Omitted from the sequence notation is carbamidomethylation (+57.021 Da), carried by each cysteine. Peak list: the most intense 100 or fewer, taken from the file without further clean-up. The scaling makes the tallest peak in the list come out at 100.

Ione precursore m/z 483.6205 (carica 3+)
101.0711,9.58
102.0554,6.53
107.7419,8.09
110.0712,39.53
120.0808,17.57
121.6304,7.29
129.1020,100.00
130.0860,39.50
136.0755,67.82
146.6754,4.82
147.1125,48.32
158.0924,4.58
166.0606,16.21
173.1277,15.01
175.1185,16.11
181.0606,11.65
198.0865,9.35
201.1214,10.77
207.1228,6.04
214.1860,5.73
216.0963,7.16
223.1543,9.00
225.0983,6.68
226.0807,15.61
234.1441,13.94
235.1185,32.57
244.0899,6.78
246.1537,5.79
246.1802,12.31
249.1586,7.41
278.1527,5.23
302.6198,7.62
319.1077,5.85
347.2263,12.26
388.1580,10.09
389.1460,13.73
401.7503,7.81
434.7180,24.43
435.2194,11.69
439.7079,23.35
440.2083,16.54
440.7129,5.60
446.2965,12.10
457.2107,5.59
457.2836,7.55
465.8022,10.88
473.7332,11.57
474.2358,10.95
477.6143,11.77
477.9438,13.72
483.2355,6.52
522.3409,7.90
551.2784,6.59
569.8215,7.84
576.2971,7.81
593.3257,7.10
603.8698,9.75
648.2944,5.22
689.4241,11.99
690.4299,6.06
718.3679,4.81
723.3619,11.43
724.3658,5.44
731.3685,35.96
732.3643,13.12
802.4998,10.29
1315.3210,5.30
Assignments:
- a1, 101.0711
- y1-H2O, 129.1020
- y1-NH3, 130.0860
- imm(Y), 136.0755
- y1, 147.1125
- b2-H2O, 225.0983
- b2-NH3, 226.0807
- y2, 246.1802
- y3, 347.2263
- b3-H2O, 388.1580
- b3-NH3, 389.1460
- y7²⁺, 401.7503
- y4, 446.2965
- y8-NH3²⁺, 457.2836
- y8²⁺, 465.8022
- p-H2O³⁺, 477.6143
- p-NH3³⁺, 477.9438
- y9²⁺, 522.3409
- b10-H2O²⁺, 593.3257
- y10²⁺, 603.8698
- y6, 689.4241
- y6 iso1, 690.4299
- y7, 802.4998
Peptide: QNYIKLDKVTVK
Probability: 99%
Other contenders: none close
Elemental formula: C66H113N17O19
Monoisotopic mass: 1447.8399 Da
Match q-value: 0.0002

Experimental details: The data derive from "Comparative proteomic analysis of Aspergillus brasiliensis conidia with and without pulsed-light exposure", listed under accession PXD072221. Source species: Aspergillus brasiliensis CBS 101740. Sample details: strain: CBS 101740; material: conidia; treatment: untreated control; dose: 0 J/cm2. Peptides were produced with trypsin as the protease. MS used: Q Exactive HF.